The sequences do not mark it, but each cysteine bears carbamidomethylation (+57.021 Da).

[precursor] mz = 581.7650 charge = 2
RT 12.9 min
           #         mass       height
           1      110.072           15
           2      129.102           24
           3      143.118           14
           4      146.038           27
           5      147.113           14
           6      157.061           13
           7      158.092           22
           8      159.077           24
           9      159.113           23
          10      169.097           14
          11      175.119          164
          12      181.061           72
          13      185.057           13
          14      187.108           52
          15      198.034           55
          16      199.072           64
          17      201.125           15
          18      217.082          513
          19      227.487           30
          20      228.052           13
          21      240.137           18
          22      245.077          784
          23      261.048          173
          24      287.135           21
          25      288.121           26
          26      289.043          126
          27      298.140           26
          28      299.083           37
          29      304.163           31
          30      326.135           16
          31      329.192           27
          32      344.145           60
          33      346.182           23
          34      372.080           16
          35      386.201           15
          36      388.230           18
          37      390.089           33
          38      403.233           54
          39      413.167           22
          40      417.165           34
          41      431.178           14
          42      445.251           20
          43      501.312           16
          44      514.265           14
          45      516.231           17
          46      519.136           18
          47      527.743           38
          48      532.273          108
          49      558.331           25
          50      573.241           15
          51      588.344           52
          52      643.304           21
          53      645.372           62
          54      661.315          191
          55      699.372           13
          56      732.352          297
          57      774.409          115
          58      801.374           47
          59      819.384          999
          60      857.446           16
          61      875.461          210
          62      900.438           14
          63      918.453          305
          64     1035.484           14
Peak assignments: 175.12 y(1)+, 304.16 y(2)+, 403.23 y(3)+, 532.27 y(4)+, 661.32 y(5)+, 732.35 y(6)+, 819.38 y(7)+, 918.45 y(8)+, 245.08 b(2)+, 344.15 b(3)+, 431.18 b(4)+, 158.09 y(1)-NH3+, 287.14 y(2)-NH3+, 386.20 y(3)-NH3+, 514.27 y(4)-H2O+, 643.30 y(5)-H2O+, 801.37 y(7)-H2O+, 900.44 y(8)-H2O+, 326.14 b(3)-H2O+, 413.17 b(4)-H2O+, 217.08 a(2)+, 159.08 internal SA, 159.11 internal VS-CO, 169.10 internal VS-H2O, 187.11 internal VS, 288.12 internal SAE, 417.17 internal SAEE
Proposed peptide: DEVSAEEVER (prob. 99%)
Formula: C46H75N13O22 | Monoisotopic mass: 1161.5150 Da | Precursor mass error: +0.4 ppm | Bonds covered: 8 of 9 | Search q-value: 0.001

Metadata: Cleaved with trypsin. Fragmentation by HCD; spectra measured on Q Exactive HF.